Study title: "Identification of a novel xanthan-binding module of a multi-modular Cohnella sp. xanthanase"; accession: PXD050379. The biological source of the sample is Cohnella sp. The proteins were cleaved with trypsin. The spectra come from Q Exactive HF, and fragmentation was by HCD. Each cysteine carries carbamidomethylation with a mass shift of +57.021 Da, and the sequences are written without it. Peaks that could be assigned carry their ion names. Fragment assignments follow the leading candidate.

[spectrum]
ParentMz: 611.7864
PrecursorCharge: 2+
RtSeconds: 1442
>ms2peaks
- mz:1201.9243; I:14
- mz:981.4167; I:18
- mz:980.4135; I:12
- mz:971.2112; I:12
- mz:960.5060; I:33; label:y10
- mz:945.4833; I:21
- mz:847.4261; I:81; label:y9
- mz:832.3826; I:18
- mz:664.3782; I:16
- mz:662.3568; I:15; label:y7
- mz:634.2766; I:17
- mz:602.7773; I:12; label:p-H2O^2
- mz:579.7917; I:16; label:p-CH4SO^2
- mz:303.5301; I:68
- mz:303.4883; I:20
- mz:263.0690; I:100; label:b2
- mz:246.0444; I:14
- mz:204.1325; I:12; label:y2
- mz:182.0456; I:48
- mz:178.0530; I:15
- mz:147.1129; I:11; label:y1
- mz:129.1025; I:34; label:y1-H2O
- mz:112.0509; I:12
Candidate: DM(ox)IGQAQTGTGK
Reliability: 90%
PTMs: oxidation on M2
Precursor error: -6.3 ppm
Matched intensity: 51%
Cleavages seen: 5 of 11
Precursor neutral mass: 1221.558 Da